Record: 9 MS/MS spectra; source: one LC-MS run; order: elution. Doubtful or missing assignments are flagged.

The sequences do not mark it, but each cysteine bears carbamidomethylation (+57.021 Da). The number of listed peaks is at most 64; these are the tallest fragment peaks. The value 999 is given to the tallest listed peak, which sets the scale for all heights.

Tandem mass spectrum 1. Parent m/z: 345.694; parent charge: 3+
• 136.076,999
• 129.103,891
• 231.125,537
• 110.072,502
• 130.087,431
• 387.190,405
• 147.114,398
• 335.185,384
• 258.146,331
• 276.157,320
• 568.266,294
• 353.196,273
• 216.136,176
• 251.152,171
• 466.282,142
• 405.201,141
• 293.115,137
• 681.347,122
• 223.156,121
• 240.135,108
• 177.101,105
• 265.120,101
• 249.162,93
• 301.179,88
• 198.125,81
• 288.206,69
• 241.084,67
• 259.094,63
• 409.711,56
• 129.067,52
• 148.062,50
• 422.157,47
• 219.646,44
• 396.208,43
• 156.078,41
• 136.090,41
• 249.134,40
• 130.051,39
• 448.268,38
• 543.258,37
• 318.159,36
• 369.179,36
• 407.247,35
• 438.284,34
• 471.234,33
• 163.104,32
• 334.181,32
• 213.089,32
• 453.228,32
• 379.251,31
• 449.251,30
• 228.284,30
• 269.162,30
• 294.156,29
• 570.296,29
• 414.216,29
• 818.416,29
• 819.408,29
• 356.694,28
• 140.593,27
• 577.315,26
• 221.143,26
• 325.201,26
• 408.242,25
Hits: unassigned

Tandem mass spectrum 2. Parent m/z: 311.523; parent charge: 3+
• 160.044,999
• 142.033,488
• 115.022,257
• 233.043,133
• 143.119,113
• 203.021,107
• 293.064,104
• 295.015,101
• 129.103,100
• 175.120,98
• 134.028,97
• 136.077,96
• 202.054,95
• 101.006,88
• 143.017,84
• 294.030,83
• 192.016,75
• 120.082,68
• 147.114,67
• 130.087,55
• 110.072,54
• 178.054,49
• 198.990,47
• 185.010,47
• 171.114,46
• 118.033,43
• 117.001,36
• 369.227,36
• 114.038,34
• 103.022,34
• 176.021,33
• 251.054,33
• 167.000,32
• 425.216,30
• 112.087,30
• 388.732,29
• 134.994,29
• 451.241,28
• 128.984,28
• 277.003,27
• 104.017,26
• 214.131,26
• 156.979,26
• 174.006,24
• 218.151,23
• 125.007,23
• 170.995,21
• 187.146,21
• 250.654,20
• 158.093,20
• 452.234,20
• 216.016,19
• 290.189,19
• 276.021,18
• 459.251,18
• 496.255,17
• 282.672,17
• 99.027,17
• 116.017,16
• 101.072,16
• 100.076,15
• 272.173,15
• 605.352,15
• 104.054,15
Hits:
1. RGPPRPPR - 65%
Peak labels: 112.087 -> imm R-NH3, 158.093 -> y1-NH3, 175.120 -> y1, 214.131 -> b2, 272.173 -> y2, 282.672 -> b5++, 369.227 -> y3, 388.732 -> y7++, 605.352 -> y5-NH3

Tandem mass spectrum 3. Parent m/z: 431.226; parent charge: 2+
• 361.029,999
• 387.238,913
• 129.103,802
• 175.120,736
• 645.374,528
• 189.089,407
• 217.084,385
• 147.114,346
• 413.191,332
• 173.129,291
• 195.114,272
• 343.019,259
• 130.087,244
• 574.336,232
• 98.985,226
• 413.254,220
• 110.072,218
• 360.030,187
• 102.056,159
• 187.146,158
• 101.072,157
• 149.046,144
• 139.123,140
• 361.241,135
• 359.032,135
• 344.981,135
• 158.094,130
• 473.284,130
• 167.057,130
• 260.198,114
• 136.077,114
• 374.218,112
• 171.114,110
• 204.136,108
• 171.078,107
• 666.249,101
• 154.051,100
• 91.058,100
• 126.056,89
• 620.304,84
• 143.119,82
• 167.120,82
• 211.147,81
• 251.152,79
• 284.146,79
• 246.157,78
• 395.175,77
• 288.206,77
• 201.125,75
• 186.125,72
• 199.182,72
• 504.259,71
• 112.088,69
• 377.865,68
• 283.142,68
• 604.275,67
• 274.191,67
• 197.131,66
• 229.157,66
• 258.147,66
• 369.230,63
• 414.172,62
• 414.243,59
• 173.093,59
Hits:
1. SEATVQAR - 95%
Elemental formula: C34H60N12O14
Protein match: KIF-binding protein (101736285, A0A8R1WLR1)
Organism: Bombyx mori
Peak labels: 101.072 -> imm Q, 102.056 -> imm E, 112.088 -> imm R-NH3, 158.094 -> y1-NH3, 175.120 -> y1, 189.089 -> a2, 217.084 -> b2, 246.157 -> y2, 374.218 -> y3, 473.284 -> y4, 574.336 -> y5, 645.374 -> y6

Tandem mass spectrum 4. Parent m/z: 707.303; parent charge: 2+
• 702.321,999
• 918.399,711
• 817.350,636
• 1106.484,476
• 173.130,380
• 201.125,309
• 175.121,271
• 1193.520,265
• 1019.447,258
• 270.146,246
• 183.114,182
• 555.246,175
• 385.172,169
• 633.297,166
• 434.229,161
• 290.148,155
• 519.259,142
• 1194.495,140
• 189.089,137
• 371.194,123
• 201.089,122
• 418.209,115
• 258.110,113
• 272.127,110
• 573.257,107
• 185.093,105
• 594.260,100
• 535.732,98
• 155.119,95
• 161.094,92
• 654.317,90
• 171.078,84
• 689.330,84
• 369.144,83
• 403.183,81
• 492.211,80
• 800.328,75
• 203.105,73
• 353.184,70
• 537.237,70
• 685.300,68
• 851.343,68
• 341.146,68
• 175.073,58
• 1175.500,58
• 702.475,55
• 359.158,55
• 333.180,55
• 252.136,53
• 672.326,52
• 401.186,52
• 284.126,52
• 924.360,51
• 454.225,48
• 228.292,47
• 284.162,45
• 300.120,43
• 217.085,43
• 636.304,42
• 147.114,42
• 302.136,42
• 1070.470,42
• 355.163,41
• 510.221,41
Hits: no confident match

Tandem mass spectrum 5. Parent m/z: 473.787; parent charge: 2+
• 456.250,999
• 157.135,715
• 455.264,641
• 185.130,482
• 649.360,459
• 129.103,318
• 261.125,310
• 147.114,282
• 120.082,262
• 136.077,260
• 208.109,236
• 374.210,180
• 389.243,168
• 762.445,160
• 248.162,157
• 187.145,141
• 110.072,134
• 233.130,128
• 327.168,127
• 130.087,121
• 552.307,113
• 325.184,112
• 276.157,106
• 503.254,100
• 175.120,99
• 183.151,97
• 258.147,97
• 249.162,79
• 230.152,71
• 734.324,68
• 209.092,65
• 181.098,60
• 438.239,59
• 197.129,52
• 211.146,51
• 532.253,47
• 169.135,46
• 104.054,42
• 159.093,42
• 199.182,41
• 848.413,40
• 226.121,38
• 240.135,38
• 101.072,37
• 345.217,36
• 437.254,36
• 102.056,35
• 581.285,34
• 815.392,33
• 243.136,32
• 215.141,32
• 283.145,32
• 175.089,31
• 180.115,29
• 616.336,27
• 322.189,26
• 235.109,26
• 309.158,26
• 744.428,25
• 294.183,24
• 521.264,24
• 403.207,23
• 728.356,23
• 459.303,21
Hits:
1. ALLPYIEK - 98%
Elemental formula: C46H75N9O12
Protein match: Trafficking protein particle complex subunit 8 (A0A8R2LUZ1)
Organism: Bombyx mori
Peak labels: 102.056 -> imm E, 129.103 -> y1-H2O, 130.087 -> y1-NH3, 136.077 -> imm Y, 147.114 -> y1, 157.135 -> a2, 185.130 -> b2, 258.147 -> y2-H2O, 276.157 -> y2, 325.184 -> y5++, 374.210 -> int. LPY, 389.243 -> y3, 503.254 -> int. PYIE, 552.307 -> y4, 649.360 -> y5, 744.428 -> y6-H2O, 762.445 -> y6

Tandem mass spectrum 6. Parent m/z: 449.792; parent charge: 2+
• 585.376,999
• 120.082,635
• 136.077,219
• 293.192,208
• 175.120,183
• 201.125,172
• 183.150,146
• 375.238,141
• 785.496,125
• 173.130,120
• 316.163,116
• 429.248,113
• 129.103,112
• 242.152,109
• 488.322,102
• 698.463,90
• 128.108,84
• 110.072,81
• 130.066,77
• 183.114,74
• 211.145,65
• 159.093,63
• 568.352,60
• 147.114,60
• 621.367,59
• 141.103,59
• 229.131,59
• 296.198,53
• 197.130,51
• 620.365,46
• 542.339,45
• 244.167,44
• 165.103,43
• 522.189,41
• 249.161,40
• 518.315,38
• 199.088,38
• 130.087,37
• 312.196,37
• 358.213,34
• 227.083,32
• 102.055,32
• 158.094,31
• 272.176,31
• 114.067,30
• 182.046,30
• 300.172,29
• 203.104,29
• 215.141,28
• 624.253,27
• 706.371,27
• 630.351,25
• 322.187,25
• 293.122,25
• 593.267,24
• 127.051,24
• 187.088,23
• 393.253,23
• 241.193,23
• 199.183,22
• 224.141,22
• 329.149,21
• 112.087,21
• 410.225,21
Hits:
1. LSIPITVR - 95%
Elemental formula: C41H75N11O11
Protein match: DNA replication licensing factor MCM5 (A0A8R2DJY0)
Organism: Bombyx mori
Peak labels: 112.087 -> imm R-NH3, 158.094 -> y1-NH3, 173.130 -> a2, 175.120 -> y1, 183.114 -> b2-H2O, 183.150 -> int. IP-CO, 197.130 -> int. IT-H2O, 201.125 -> b2, 211.145 -> int. IP, 215.141 -> int. IT, 293.192 -> y5++, 296.198 -> b3-H2O, 312.196 -> int. PIT, 358.213 -> y3-NH3, 375.238 -> y3, 393.253 -> y7++, 488.322 -> y4, 568.352 -> y5-NH3, 585.376 -> y5, 698.463 -> y6, 785.496 -> y7

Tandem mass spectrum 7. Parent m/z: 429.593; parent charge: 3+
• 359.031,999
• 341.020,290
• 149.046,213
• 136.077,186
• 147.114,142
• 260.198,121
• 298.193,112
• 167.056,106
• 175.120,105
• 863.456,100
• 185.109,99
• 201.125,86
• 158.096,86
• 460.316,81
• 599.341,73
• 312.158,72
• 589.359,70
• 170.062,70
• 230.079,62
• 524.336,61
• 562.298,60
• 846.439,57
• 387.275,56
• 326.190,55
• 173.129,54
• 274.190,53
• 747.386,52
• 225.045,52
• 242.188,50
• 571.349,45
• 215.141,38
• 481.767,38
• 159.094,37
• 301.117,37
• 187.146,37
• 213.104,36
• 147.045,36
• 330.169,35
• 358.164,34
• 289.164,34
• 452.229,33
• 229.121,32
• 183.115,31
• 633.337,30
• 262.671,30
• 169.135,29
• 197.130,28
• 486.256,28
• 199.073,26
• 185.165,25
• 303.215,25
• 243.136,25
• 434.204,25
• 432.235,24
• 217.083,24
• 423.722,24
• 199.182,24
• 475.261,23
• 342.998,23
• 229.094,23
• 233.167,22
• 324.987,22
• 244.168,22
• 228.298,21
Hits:
1. LKLEDVESILK - 90%
Elemental formula: C58H103N13O19
Protein match: Protein NDUFAF4 homolog (101740353, A0A8R2C997)
Organism: Bombyx mori
Peak labels: 147.114 -> y1, 169.135 -> b3-H2O++, 187.146 -> y3++, 242.188 -> b2, 260.198 -> y2, 460.316 -> y4, 571.349 -> y5-H2O, 589.359 -> y5, 599.341 -> b5

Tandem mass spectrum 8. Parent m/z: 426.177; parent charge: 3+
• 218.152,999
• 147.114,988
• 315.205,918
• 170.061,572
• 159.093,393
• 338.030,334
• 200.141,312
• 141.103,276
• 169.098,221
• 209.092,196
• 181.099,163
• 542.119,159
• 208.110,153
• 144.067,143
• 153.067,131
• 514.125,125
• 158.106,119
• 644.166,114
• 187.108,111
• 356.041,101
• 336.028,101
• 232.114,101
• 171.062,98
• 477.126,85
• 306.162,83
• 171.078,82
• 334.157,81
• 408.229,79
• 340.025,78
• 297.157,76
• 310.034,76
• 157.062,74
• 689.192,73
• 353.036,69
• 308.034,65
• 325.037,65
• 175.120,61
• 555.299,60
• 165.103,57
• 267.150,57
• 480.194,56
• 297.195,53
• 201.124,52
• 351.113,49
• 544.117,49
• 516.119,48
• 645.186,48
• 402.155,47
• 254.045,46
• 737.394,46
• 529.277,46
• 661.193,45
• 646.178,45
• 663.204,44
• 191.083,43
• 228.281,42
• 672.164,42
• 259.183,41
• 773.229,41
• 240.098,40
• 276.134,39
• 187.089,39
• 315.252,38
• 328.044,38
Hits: no confident match

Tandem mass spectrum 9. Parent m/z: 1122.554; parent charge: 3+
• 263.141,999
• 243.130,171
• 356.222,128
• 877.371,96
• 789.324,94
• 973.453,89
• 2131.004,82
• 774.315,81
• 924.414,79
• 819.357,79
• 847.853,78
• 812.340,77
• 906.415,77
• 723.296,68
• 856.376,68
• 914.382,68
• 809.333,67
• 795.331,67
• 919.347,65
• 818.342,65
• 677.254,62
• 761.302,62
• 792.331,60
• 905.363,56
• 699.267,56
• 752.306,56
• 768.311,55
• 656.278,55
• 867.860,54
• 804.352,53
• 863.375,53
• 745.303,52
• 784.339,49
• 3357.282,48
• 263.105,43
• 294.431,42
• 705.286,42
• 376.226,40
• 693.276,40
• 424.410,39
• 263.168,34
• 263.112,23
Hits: none found

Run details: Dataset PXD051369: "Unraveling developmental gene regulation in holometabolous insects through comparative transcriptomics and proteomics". The sample material stems from Bombyx mori. Recorded for this sample: material: whole animal; time: egg, freshly laid (white); stage: egg. The protein sample was treated with trypsin for digestion. Instrument used: Orbitrap Exploris 480. Fragmentation used: HCD.